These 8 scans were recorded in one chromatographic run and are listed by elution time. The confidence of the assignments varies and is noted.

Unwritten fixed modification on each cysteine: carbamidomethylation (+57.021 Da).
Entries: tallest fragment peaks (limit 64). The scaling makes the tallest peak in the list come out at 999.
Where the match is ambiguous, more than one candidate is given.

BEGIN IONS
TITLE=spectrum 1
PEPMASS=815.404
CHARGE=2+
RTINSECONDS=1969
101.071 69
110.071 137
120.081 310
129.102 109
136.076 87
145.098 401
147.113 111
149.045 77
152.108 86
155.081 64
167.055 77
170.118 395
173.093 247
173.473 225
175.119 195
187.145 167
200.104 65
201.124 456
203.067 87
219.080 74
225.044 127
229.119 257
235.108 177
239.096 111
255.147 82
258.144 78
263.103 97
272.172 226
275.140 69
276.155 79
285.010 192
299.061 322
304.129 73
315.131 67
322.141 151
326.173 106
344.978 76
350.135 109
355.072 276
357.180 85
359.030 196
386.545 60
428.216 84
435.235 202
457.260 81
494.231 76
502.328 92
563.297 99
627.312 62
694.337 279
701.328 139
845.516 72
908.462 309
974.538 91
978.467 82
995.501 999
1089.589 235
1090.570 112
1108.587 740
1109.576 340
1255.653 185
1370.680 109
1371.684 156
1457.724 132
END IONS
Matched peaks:
y1 +R	175.119
y2 +P	272.172
y3 +Y	435.235
y4 +Q	563.297
y5 +M	694.337
y6 +K(+86.04)	908.462
y7 +S	995.501
y8 +I	1108.587
y9 +F	1255.653
y10 +D	1370.680
y11 +S	1457.724
b2 +TA	173.093
y2-NH3	255.147
y7-NH3	978.467
y8-H2O	1090.570
b2-H2O	155.081
a2	145.098
int IS	201.124
int SD	203.067
int DF-CO	235.108
int DF	263.103
int SDF	350.135
imm(Q)	101.071
imm(F)	120.081
imm(Y)	136.076
y10 13C	1371.684
Candidate: TASDFISK(+86.04)MQYPR (prob. 90%)
Calculated mass: 1628.7868 Da
Backbone bonds with an ion: 11 of 12

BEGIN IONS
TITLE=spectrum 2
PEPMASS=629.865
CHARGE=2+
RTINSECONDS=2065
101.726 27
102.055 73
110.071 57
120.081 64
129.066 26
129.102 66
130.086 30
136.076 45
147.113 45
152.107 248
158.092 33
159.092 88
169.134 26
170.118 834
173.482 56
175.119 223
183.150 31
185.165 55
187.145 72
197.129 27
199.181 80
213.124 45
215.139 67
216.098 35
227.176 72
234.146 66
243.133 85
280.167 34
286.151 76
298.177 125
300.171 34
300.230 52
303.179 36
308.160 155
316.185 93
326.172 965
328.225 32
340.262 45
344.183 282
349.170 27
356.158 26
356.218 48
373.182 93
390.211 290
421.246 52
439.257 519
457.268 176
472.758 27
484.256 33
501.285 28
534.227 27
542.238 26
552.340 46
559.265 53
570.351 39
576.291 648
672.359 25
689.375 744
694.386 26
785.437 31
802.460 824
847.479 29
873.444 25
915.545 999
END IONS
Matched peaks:
y1 +R	175.119
y2 +Q	303.179
y3 +S	390.211
y4 +W	576.291
y5 +L	689.375
y6 +L	802.460
y7 +L	915.545
b2 +EK(+86.04)	344.183
b3 +L	457.268
b4 +L	570.351
y1-NH3	158.092
y2-NH3	286.151
y3-NH3	373.182
y4-NH3	559.265
y6-NH3	785.437
b2-H2O	326.172
b3-H2O	439.257
b4-H2O	552.340
a1	102.055
a2	316.185
int LL-CO	199.181
int SQ	216.098
int LL	227.176
int LW	300.171
int K(+86.04)L-CO	300.230
int K(+86.04)L	328.225
int LLL	340.262
imm(W)	159.092
Candidate: EK(+86.04)LLLWSQR (prob. 90%)
Calculated mass: 1257.7081 Da
Backbone bonds with an ion: 7 of 8

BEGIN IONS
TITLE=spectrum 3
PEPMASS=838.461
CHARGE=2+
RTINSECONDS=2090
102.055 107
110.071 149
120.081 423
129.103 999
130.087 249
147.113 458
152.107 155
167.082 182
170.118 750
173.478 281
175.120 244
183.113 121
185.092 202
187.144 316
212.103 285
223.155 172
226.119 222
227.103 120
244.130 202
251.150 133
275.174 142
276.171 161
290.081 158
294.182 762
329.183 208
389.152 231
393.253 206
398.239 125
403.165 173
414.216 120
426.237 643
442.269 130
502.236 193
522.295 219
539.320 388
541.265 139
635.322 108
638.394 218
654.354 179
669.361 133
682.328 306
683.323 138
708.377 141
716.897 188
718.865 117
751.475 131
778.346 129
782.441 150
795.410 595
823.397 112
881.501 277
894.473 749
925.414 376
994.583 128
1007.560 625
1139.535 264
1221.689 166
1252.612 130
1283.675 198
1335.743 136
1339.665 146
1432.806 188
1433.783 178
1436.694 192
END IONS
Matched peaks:
y1 +K	147.113
y2 +F	294.182
y3 +V	393.253
y4 +E	522.295
y5 +C	682.328
y6 +L	795.410
y7 +V	894.473
y8 +L	1007.560
y9 +K(+86.04)	1221.689
y10 +N	1335.743
y11 +P	1432.806
y11^2	716.897
b2 +KD	244.130
b5 +PNK(+86.04)	669.361
b6 +L	782.441
b7 +V	881.501
b8 +L	994.583
b10 +CE	1283.675
y1-H2O	129.103
y1-NH3	130.087
y2-H2O	276.171
y11-NH3^2	708.377
b2-H2O	226.119
b2-NH3	227.103
int PN	212.103
int CE	290.081
int NK(+86.04)	329.183
int CEV	389.152
int LCE	403.165
int PNK(+86.04)	426.237
int NK(+86.04)L	442.269
int VLCE	502.236
int PNK(+86.04)L	539.320
int DPNK(+86.04)	541.265
int PNK(+86.04)LVL	751.475
imm(E)	102.055
imm(F)	120.081
Candidate: KDPNK(+86.04)LVLCEVFK (prob. 90%)
Calculated mass: 1674.9015 Da
Backbone bonds with an ion: 11 of 12

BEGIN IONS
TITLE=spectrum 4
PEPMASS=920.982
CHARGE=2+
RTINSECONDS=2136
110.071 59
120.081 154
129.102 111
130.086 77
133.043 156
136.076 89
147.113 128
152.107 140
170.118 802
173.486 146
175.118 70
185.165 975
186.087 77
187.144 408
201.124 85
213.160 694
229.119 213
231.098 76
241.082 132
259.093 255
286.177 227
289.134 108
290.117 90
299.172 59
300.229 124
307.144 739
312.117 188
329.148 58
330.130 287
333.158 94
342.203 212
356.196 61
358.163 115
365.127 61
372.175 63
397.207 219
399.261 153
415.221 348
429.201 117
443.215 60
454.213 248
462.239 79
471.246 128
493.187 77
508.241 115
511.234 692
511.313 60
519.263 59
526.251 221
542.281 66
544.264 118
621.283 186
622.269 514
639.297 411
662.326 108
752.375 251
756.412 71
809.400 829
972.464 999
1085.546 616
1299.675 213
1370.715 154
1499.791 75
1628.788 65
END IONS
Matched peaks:
y1 +K	147.113
y2 +C	307.144
y3 +F	454.213
y4 +G	511.234
y5 +Q	639.297
y6 +I	752.375
y7 +G	809.400
y8 +Y	972.464
y9 +L	1085.546
y10 +K(+86.04)	1299.675
y11 +A	1370.715
y13 +EE	1628.788
b2 +LV	213.160
b3 +E	342.203
b4 +E	471.246
b5 +A	542.281
b6 +K(+86.04)	756.412
y1-H2O	129.102
y1-NH3	130.086
y2-H2O	289.134
y2-NH3	290.117
y5-NH3	622.269
a2	185.165
int QG	186.087
int VE-CO	201.124
int VE	229.119
int EE-CO	231.098
int EE-H2O	241.082
int EE	259.093
int AK(+86.04)	286.177
int GIQ	299.172
int EEA	330.130
int QGF	333.158
int GIQG	356.196
int VEE	358.163
int GFC	365.127
int EAK(+86.04)-H2O	397.207
int AK(+86.04)L	399.261
int EAK(+86.04)	415.221
int VEEA	429.201
int YGIQ	462.239
int QGFC	493.187
int EEAK(+86.04)	544.264
imm(F)	120.081
imm(C(cam))	133.043
imm(Y)	136.076
Candidate: LVEEAK(+86.04)LYGIQGFCK (prob. 90%)
Calculated mass: 1839.9441 Da
Backbone bonds with an ion: 13 of 14

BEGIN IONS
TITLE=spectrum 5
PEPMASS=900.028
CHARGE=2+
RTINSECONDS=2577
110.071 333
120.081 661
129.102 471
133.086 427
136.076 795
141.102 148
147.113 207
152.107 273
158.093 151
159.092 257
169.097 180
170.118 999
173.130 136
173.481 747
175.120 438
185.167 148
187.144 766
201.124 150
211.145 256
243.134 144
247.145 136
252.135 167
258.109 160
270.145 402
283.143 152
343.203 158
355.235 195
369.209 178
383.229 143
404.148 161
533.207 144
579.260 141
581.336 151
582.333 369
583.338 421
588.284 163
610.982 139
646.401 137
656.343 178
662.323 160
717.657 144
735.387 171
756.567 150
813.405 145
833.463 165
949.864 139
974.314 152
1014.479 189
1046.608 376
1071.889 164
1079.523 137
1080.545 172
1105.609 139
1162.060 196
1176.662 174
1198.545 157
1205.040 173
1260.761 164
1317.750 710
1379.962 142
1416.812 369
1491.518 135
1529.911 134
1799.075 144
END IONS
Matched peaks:
y1 +R	175.120
y9	1046.608
y11 +GK(+86.04)	1317.750
y12 +V	1416.812
y13 +I	1529.911
b2 +AP	169.097
b3 +T	270.145
b4 +I	383.229
y1-NH3	158.093
b3-H2O	252.135
a2	141.102
a4	355.235
imm(F)	120.081
Candidate: APTIVGK(+86.04)SSLNPILFR (prob. 40%); else another sequence or form (prob. 60%)

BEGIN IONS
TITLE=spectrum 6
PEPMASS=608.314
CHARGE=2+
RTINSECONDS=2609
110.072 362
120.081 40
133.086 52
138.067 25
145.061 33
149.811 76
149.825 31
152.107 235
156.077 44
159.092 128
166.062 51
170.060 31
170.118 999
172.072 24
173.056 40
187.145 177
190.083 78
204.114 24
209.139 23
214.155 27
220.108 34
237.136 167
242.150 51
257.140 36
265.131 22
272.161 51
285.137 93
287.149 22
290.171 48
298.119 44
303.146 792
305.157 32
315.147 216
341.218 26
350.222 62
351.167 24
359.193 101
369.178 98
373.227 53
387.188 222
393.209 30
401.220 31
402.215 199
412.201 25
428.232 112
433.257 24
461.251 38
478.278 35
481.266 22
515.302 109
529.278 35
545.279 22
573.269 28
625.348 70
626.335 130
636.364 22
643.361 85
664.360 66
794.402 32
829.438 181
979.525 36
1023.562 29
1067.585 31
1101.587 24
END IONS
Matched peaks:
y2 +HF	303.146
y3 +V	402.215
y4 +I	515.302
y5 +Q	643.361
y6 +W	829.438
b2 +DG	173.056
b3 +K(+86.04)	387.188
b4 +W	573.269
b5^2 +Q	351.167
y2-H2O	285.137
y5-NH3	626.335
b3-H2O	369.178
a2	145.061
a3	359.193
int VH-CO	209.139
int QI-CO	214.155
int VH	237.136
int QI	242.150
int GK(+86.04)	272.161
int WQ-CO	287.149
int WQ	315.147
int QIV	341.218
int IVH	350.222
int K(+86.04)W-CO	373.227
int K(+86.04)W	401.220
int WQI	428.232
int QIVH	478.278
int K(+86.04)WQ	529.278
imm(H)	110.072
imm(F)	120.081
imm(W)	159.092
Candidate: DGK(+86.04)WQIVHF (prob. 90%)
Calculated mass: 1214.6084 Da
Backbone bonds with an ion: 6 of 8
Specificity: one end was not made by the enzyme

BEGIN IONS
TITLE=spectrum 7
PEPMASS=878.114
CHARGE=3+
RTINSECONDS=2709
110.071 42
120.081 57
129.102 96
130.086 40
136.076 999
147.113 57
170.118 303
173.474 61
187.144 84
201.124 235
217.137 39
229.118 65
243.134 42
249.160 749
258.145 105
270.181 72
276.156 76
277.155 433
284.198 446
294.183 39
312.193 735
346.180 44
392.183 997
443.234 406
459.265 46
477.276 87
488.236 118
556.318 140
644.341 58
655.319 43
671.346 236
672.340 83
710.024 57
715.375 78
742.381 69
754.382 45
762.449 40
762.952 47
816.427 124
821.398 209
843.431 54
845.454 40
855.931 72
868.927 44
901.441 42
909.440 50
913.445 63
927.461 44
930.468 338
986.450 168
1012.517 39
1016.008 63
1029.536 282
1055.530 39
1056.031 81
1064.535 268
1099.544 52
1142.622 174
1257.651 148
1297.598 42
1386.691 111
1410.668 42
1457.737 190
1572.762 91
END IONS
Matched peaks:
y1 +K	147.113
y2 +E	276.156
y4 +PD	488.236
y5 +R	644.341
y6 +A	715.375
y7 +T	816.427
y8 +N	930.468
y9 +V	1029.536
y10 +I	1142.622
y11 +D	1257.651
y12 +E	1386.691
y13 +A	1457.737
y14 +D	1572.762
y15^2 +L	843.431
y17^2 +K(+86.04)M	1016.008
y18^2 +P	1064.535
b2 +YL	277.155
b3 +D	392.183
y1-H2O	129.102
y1-NH3	130.086
y2-H2O	258.145
y8-NH3	913.445
y9-NH3	1012.517
y18-H2O^2	1055.530
y18-NH3^2	1056.031
a2	249.160
int LD-CO	201.124
int LD	229.118
int PK(+86.04)-CO	284.198
int PK(+86.04)	312.193
int K(+86.04)M	346.180
int PK(+86.04)M	443.234
int K(+86.04)ML	459.265
int IPK(+86.04)M	556.318
int PK(+86.04)MLD	671.346
int PK(+86.04)MLDA	742.381
imm(Y)	136.076
Candidate: YLDIPK(+86.04)MLDAEDIVNTARPDEK (prob. 90%)
Calculated mass: 2631.3102 Da
Backbone bonds with an ion: 18 of 21

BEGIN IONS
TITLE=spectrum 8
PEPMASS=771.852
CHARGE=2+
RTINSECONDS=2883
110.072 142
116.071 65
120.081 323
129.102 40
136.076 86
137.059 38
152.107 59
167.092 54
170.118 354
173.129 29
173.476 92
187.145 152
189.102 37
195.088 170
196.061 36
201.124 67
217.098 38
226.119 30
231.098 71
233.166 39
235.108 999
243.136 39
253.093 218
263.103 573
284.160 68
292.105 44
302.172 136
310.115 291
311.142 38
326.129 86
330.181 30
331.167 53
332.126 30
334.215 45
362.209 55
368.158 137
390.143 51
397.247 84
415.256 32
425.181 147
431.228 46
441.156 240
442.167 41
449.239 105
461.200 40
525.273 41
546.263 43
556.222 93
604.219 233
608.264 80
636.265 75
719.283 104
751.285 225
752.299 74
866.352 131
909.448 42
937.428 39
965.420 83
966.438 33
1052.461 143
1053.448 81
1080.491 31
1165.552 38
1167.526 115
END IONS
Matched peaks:
y1 +P	116.071
y2 +D	231.098
y3 +H	368.158
y4 +G	425.181
y5 +M	556.222
y6 +Y	719.283
y7 +F	866.352
y8 +K(+86.04)	1080.491
y9 +S	1167.526
b2 +DF	263.103
a2	235.108
int GH-CO	167.092
int LS-CO	173.129
int GH	195.088
int LS	201.124
int HD	253.093
int SK(+86.04)-H2O	284.160
int SK(+86.04)	302.172
int GHD	310.115
int FY	311.142
int MGH	326.129
int K(+86.04)F-CO	334.215
int K(+86.04)F	362.209
int LSK(+86.04)-H2O	397.247
int LSK(+86.04)	415.256
int SK(+86.04)F-H2O	431.228
int MGHD	441.156
int SK(+86.04)F	449.239
int K(+86.04)FY	525.273
imm(H)	110.072
imm(F)	120.081
imm(Y)	136.076
Candidate: DFLSK(+86.04)FYMGHDP (prob. 90%)
Calculated mass: 1541.6861 Da
Backbone bonds with an ion: 10 of 11

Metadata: The sample originates from Mus musculus. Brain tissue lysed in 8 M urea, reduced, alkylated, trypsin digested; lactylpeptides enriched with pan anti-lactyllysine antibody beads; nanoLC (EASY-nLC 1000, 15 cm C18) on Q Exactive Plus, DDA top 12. The enzyme used for digestion was trypsin. Data were collected with HCD fragmentation on Q Exactive Plus.